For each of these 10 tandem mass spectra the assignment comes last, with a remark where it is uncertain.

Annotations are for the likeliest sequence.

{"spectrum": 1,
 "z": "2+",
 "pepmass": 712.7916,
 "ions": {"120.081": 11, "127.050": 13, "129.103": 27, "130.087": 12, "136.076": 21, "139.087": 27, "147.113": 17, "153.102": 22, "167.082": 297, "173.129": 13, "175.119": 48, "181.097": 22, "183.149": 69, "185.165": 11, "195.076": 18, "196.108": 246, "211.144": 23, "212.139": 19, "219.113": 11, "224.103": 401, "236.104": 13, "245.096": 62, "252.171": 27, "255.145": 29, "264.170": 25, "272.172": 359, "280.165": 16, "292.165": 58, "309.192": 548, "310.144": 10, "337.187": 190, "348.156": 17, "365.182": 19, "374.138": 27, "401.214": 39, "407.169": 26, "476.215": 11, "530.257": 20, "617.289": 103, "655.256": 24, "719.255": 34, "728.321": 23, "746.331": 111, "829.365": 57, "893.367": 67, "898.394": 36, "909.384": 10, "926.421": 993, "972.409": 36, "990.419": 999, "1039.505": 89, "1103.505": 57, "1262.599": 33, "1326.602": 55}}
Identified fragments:
175.119 y_1 +R
272.172 y_2 +P
401.214 y_3 +E
530.257 y_4 +E
617.289 y_5 +S
746.331 y_6 +E
893.367 y_7 +M(+15.99)
990.419 y_8 +P
1103.505 y_9 +L
255.145 y_2-NH3
728.321 y_6-H2O
829.365 y_7-CH4SO
926.421 y_8-CH4SO
972.409 y_8-H2O
1039.505 y_9-CH4SO
127.050 b_2-H3PO4
224.103 b_3-H3PO4
337.187 b_4-H3PO4
183.149 int(PL-CO)
211.144 int(PL)
245.096 int(PM(+15.99))
374.138 int(PM(+15.99)E)
719.255 int(PM(+15.99)ESEE)
Sequence: GS(+79.97)PLPM(+15.99)ESEEPR, 95%
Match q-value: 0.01
Protein match: Mediator of DNA damage checkpoint protein 1 (LOC118266838, A0A9R0E560)
Protein positions: 1159-1170

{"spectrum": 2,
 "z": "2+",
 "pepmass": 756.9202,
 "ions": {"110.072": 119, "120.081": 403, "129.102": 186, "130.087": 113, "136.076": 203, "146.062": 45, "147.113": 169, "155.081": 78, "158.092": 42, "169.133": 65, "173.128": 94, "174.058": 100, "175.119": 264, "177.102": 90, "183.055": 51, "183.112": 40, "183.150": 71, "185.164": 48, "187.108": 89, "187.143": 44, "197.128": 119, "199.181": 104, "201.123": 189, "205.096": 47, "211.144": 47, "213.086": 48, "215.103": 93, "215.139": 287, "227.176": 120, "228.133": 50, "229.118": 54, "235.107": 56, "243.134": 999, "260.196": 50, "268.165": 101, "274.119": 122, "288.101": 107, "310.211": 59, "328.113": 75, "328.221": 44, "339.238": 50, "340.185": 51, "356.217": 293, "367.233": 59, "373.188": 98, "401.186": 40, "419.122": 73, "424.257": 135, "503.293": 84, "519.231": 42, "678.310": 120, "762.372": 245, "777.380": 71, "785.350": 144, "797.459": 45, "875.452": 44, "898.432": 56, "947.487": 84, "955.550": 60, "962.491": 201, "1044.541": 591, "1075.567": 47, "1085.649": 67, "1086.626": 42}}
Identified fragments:
147.113 y_1 +K
260.196 y_2 +I
678.310 y_5 +C(+57.02)EE
777.380 y_6 +V
947.487 y_8 +GL
1044.541 y_9 +P
243.134 b_2 +LE
356.217 b_3 +I
129.102 y_1-H2O
130.087 y_1-NH3
215.139 a_2
328.221 a_3
268.165 int(LPG)
367.233 int(PGLV)
373.188 int(LVC(+57.02))
419.122 int(C(+57.02)EE)
Sequence: LEILPGLVC(+57.02)EEIK, 99%
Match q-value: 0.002
Protein match: T-complex protein 1 subunit theta (LOC118276309, A0A2H1VHH7)
Protein positions: 140-152

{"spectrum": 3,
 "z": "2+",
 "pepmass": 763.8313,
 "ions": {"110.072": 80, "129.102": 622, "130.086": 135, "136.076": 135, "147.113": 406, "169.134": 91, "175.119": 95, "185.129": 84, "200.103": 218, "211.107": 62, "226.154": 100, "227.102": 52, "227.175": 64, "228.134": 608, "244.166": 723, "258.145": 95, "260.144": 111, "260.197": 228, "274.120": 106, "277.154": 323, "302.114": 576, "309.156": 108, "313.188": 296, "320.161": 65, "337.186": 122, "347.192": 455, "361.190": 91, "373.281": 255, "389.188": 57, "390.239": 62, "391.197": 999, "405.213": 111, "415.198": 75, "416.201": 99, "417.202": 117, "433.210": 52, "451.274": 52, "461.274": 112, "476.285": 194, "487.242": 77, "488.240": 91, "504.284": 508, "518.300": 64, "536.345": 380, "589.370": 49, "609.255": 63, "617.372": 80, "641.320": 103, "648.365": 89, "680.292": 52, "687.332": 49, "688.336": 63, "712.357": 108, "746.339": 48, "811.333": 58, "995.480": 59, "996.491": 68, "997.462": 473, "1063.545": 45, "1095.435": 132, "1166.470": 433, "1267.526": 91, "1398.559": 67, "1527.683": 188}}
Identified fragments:
147.113 y_1 +K
609.255 y_5
680.292 y_6 +A
811.333 y_7 +M
1166.470 y_10 +PEE
1267.526 y_11 +T
1398.559 y_12 +M
260.144 b_2 +KM
361.190 b_3 +T
129.102 y_1-H2O
130.086 y_1-NH3
389.188 y_3-H2O
Sequence: KMTPEEMASDEMK, 90%
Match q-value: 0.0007

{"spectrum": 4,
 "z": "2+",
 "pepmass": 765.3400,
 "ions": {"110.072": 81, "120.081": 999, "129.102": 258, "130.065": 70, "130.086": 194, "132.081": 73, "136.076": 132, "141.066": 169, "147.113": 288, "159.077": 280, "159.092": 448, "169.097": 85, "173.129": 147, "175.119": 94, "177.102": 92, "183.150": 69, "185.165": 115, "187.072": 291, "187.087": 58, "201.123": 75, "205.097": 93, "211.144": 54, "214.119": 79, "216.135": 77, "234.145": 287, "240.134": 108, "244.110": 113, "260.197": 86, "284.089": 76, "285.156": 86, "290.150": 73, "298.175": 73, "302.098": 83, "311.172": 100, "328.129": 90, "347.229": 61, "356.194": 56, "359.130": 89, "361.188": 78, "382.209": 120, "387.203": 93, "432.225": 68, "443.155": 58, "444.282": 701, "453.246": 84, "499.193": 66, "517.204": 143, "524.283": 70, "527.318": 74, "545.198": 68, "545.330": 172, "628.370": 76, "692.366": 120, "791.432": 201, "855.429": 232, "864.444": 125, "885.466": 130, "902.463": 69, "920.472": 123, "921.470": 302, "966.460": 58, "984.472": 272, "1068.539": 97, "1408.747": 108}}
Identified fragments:
147.113 y_1 +K
234.145 y_2 +S
347.229 y_3 +L
444.282 y_4 +P
545.330 y_5 +T
692.366 y_6 +M(+15.99)
855.429 y_7 +Y
984.472 y_8 +E
187.072 b_2 +GE
302.098 b_3 +D
545.198 b_5 +GW
129.102 y_1-H2O
130.086 y_1-NH3
216.135 y_2-H2O
527.318 y_5-H2O
628.370 y_6-CH4SO
791.432 y_7-CH4SO
920.472 y_8-CH4SO
966.460 y_8-H2O
284.089 b_3-H2O
159.077 a_2
517.204 a_5
173.129 int(LS-CO)
183.150 int(PL-CO)
201.123 int(LS)
211.144 int(PL)
244.110 int(GW)
298.175 int(PLS)
136.076 imm Y
159.092 imm W
921.470 y_8-CH4SO isotope
Sequence: GEDGWEYM(+15.99)TPLSK selected as M+1, 99%
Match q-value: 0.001
Protein match: Oxysterol-binding protein (LOC118265836, A0A9R0EVI5)
Protein positions: 674-686

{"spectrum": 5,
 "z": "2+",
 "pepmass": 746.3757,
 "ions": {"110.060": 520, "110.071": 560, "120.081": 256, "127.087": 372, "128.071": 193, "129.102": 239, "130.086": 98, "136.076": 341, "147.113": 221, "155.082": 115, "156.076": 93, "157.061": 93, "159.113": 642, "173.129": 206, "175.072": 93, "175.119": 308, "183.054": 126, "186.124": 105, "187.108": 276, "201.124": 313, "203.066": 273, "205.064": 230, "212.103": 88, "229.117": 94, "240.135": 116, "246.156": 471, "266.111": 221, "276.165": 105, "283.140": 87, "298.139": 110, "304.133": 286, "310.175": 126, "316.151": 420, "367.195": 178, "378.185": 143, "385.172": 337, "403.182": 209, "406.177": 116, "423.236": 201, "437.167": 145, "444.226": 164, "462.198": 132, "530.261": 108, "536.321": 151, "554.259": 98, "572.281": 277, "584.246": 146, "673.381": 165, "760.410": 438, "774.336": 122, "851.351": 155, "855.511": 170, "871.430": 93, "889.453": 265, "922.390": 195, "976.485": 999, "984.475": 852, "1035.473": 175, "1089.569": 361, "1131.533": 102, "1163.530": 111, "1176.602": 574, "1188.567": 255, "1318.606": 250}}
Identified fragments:
175.119 y_1 +R
276.165 y_2 +T
423.236 y_3 +F
536.321 y_4 +L
673.381 y_5 +H
760.410 y_6 +S
889.453 y_7 +E
976.485 y_8 +S
1089.569 y_9 +L
1176.602 y_10 +S
203.066 b_2 +SD
316.151 b_3 +L
403.182 b_4 +S
298.139 b_3-H2O
385.172 b_4-H2O
175.072 a_2
110.071 imm H
120.081 imm F
Sequence: SDLSLSESHLFTR, 99%
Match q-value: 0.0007

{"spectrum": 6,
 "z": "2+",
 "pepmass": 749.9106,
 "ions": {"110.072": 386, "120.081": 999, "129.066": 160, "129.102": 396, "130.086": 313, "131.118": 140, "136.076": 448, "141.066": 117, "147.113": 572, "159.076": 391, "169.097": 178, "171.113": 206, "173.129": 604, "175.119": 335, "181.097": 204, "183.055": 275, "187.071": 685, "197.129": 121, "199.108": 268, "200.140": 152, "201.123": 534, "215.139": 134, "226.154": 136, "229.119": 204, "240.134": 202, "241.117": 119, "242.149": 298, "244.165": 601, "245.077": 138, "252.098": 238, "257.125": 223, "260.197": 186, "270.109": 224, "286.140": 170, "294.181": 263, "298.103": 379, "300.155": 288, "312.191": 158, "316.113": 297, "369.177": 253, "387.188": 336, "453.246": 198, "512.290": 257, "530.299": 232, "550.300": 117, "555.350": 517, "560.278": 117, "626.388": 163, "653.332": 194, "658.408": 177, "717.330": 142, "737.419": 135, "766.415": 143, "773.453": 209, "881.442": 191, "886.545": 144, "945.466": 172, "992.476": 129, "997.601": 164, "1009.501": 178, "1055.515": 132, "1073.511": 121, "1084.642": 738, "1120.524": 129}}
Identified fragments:
147.113 y_1 +K
244.165 y_2 +P
555.350 y_5 +PTL
626.388 y_6 +A
773.453 y_7 +F
886.545 y_8 +I
1084.642 y_10 +PT
245.077 b_2 +EN(+0.98)
316.113 b_3 +A
129.102 y_1-H2O
130.086 y_1-NH3
226.154 y_2-H2O
298.103 b_3-H2O
286.140 int(N(+0.98)AV)
294.181 int(PTI-H2O)
312.191 int(PTI)
530.299 int(PTIFA)
120.081 imm F
Sequence: EN(+0.98)AVPTIFAPTLPK, 99%
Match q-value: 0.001
Protein match: SFRICE_027821 (SFRICE_027821, A0A2H1W3U0)
Protein positions: 76-89

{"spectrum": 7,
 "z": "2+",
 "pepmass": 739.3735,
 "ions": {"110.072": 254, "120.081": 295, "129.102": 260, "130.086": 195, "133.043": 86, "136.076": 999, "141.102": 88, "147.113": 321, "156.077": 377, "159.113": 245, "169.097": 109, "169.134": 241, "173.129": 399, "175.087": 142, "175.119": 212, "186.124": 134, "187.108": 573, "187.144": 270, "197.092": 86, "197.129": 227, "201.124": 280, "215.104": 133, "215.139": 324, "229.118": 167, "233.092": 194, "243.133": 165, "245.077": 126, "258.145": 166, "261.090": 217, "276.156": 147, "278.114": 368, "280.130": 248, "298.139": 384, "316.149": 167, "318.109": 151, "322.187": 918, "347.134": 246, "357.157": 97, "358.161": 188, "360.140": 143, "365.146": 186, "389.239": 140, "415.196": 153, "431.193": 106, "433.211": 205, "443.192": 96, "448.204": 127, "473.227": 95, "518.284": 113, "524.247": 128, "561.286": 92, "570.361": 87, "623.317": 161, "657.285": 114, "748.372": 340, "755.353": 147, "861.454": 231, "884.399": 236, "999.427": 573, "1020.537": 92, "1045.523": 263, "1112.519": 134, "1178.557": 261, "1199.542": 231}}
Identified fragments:
147.113 y_1 +K
276.156 y_2 +E
389.239 y_3 +I
518.284 y_4 +E
748.372 y_6 +TE
861.454 y_7 +L
1178.557 y_9 +DW(+15.99)
187.108 b_2 +VS
129.102 y_1-H2O
130.086 y_1-NH3
258.145 y_2-H2O
1045.523 y_8-H2O
169.097 b_2-H2O
159.113 a_2
298.139 int(SID-H2O)
316.149 int(SID)
360.140 int(TEE)
431.193 int(IDW(+15.99))
473.227 int(LTEE)
Sequence: VSIDW(+15.99)LTEEIEK, 75%

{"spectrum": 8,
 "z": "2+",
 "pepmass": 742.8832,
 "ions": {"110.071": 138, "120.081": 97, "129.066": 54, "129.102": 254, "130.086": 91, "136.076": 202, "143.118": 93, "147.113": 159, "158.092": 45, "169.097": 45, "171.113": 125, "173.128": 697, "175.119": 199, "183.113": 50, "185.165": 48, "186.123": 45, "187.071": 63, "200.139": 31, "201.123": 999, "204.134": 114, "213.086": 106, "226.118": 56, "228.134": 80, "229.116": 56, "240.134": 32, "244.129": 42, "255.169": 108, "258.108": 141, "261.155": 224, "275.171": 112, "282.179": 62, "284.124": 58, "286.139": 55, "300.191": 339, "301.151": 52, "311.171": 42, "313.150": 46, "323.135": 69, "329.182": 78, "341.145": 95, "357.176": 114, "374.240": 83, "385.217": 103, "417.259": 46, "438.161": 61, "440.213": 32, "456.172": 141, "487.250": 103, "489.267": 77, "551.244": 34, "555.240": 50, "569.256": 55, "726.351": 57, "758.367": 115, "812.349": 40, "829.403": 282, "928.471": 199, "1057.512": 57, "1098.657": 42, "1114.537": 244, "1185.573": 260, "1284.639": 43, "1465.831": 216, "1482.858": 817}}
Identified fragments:
147.113 y_1 +K
261.155 y_2 +N
374.240 y_3 +I
489.267 y_4 +D
758.367 y_7 +D(-18.01)AT
829.403 y_8 +A
928.471 y_9 +V
1057.512 y_10 +E
1114.537 y_11 +G
1185.573 y_12 +A
1284.639 y_13 +V
201.123 b_2 +SL
300.191 b_3 +V
129.102 y_1-H2O
130.086 y_1-NH3
244.129 y_2-NH3
183.113 b_2-H2O
282.179 b_3-H2O
173.128 a_2
129.066 int(AG)
143.118 int(VA-CO)
171.113 int(VA)
187.071 int(GE)
200.139 int(IN-CO)
228.134 int(IN)
229.116 int(EV)
258.108 int(AGE)
286.139 int(GEV)
341.145 int(AD(-18.01)AT)
357.176 int(VAGE)
Sequence: SLVAGEVAD(-18.01)ATDINK, 80%

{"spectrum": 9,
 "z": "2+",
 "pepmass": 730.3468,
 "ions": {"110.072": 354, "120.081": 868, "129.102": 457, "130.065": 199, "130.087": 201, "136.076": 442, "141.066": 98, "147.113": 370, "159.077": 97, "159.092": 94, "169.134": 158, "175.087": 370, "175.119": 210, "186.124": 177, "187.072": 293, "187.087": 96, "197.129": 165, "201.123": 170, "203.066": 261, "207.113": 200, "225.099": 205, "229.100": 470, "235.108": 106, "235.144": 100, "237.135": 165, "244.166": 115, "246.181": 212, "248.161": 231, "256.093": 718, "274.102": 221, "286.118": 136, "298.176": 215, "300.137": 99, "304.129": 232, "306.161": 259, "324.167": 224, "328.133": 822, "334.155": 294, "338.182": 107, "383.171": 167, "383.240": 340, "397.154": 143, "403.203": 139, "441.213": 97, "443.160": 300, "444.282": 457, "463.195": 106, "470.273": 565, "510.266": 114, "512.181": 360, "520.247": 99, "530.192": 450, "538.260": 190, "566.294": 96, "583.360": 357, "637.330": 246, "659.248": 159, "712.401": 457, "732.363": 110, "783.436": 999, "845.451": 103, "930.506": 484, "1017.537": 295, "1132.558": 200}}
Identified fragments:
147.113 y_1 +K
246.181 y_2 +V
383.240 y_3 +H
470.273 y_4 +S
583.360 y_5 +I
712.401 y_6 +E
783.436 y_7 +A
930.506 y_8 +F
1017.537 y_9 +S
1132.558 y_10 +D
328.133 b_3 +C(+39.99)LA
443.160 b_4 +D
530.192 b_5 +S
129.102 y_1-H2O
130.087 y_1-NH3
512.181 b_5-H2O
659.248 b_6-H2O
229.100 a_2
300.137 a_3
159.077 int(AD-CO)
187.072 int(AD)
201.123 int(IS)
203.066 int(DS)
207.113 int(SF-CO)
225.099 int(SH)
235.108 int(SF)
237.135 int(HV)
256.093 int(ADS-H2O)
274.102 int(ADS)
324.167 int(SHV)
338.182 int(ISH)
110.072 imm H
120.081 imm F
Sequence: C(+39.99)LADSFAEISHVK, 70%

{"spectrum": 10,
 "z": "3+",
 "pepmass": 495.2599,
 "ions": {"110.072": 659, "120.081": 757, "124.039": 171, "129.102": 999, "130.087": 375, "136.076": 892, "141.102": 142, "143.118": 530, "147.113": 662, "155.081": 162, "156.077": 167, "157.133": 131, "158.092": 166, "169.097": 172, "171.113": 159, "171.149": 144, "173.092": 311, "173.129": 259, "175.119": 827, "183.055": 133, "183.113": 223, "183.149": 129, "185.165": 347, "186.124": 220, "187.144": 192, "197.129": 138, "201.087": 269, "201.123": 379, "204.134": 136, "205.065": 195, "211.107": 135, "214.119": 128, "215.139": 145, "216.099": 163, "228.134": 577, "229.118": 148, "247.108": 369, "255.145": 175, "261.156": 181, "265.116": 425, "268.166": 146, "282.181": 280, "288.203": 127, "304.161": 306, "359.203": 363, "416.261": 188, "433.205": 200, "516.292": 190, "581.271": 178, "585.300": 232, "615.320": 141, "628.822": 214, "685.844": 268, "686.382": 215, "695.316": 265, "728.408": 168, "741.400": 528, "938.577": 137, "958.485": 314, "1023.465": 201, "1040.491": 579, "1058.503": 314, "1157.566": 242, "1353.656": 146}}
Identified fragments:
175.119 y_1 +R
359.203 y_3 +SP
585.300 y_5 +PE
741.400 y_6 +R
1058.503 y_8 +W(+15.99)D
1157.566 y_9 +V
628.822 y_10++ +V
685.844 y_11++ +N
228.134 b_2 +IN
158.092 y_1-NH3
255.145 y_2-NH3
1040.491 y_8-H2O
1353.656 y_11-NH3
211.107 b_2-NH3
Sequence: INVVW(+15.99)DRPESPR, 75%

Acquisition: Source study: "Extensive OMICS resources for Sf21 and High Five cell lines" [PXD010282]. The study's record names Spodoptera frugiperda and Trichoplusia ni. The sample was digested using trypsin. Note that fragments of known charge are reported as if singly charged.